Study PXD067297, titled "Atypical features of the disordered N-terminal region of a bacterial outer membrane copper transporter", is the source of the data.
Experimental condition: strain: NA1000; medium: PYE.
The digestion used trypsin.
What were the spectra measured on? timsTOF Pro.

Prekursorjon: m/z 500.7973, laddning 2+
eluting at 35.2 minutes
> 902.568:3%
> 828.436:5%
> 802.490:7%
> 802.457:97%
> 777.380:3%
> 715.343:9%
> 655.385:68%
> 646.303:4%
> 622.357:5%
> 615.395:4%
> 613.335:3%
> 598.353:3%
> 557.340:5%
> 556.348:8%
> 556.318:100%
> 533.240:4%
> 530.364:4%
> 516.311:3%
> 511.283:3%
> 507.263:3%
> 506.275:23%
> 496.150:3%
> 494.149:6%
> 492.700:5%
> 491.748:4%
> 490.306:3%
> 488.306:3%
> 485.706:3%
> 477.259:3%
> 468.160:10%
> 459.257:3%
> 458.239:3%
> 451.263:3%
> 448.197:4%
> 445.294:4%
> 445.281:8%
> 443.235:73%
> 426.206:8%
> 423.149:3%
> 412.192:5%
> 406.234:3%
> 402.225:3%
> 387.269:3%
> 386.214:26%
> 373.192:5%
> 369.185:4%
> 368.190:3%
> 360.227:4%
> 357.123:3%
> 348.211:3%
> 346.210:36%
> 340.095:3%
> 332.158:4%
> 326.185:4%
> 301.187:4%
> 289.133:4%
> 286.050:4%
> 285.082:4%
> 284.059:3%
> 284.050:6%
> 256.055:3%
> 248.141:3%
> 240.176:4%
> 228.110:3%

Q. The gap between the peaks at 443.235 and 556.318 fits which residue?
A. The gap is 113.083, which matches leucine or isoleucine (L/I), residue mass 113.084.

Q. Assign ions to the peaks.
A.
556.318: y6
802.457: y8
443.235: y5
655.385: y7
346.210: b3
386.214: y4
426.206: y5-NH3
445.281: b4
369.185: y4-NH3
360.227: int FVI
451.263: y9++

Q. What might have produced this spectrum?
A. VVFVIGPGGR
Confidence: secure
Other contenders: n/a